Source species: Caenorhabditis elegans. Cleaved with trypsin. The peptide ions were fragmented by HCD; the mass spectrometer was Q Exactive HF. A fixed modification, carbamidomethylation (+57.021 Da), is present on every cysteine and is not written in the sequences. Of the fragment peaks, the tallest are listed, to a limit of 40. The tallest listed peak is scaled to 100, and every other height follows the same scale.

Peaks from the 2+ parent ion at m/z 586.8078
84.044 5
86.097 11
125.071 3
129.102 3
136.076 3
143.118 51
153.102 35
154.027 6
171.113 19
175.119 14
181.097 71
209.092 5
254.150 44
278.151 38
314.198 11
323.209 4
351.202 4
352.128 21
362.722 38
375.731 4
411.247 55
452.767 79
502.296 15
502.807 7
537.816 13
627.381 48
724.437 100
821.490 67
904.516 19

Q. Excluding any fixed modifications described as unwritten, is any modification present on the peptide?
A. Yes. Mods: phosphorylation on T3.

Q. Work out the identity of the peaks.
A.
y1 175.119
y5 627.381
y5^2+ 314.198
y6 724.437
y6^2+ 362.722
y7 821.490
y7^2+ 411.247
b2 171.113
b3 352.128
y8-H3PO4 904.516
y8-H3PO4^2+ 452.767
y9-H3PO4^2+ 502.296
b2-H2O 153.102
b3-H3PO4 254.150
b4-H3PO4 351.202
a2 143.118
p-H3PO4^2+ 537.816
immonium E-H2O 84.044
immonium L/I 86.097

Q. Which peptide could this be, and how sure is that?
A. AVT[Phospho]PPPILER - very high, 99%

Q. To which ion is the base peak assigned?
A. The peak at m/z 724.437 comes from y6, that is, the last 6 residues (PPILER), charge 1+.